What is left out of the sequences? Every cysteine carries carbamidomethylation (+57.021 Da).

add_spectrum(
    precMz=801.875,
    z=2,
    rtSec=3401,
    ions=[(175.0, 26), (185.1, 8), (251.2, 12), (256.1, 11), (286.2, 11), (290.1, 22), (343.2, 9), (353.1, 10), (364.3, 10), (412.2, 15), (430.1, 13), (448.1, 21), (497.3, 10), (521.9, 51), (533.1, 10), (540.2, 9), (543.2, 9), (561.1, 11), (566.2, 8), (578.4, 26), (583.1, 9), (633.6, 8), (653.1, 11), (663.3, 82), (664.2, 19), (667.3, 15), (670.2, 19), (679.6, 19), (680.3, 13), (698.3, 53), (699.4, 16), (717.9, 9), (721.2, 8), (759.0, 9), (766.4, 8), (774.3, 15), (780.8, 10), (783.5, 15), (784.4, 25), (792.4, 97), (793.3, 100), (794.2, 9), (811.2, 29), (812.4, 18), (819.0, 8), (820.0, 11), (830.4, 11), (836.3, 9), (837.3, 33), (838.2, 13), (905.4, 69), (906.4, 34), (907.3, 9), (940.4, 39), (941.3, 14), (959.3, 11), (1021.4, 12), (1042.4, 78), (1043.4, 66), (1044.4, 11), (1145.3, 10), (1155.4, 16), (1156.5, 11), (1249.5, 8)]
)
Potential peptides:
1. SGTSDIHIEPFEDR | confident
Modifications: none; Formula: C68H103N19O26; Calculated monoisotopic mass: 1601.7322 Da; Share of listed intensity explained: 61%; Backbone bonds with an ion: 8 of 13; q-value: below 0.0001; From protein: Type II/IV secretion system protein (HMPREF0389_00426, D6GS70); Order not fixed by the main ion series: S1-D5, F11-E12
What each peak is: 175.0 = y1, 290.1 = y2, 566.2 = y4, 663.3 = y5, 792.4 = y6, 905.4 = y7, 1042.4 = y8, 521.9 = y8(2+), 1155.4 = y9, 578.4 = y9(2+), 448.1 = b5, 561.1 = b6, 698.3 = b7, 811.2 = b8, 940.4 = b9, 774.3 = y6-H2O, 430.1 = b5-H2O, 543.2 = b6-H2O, 664.2 = y5 13C, 699.4 = b7 13C, 812.4 = b8 13C, 906.4 = y7 13C, 941.3 = b9 13C, 1043.4 = y8 13C, 1156.5 = y9 13C

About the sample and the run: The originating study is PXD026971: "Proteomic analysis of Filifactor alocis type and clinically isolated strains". Sample: Filifactor alocis. Experimental condition: material: cells; medium: fastidious anaerobe agar; time: 3 days; extract: tryptic digest (PreOmics iST). The digesting enzyme was trypsin. The mass spectrometer used was Orbitrap Fusion, with HCD as the fragmentation method. Fragment m/z values are accurate only to about 0.5.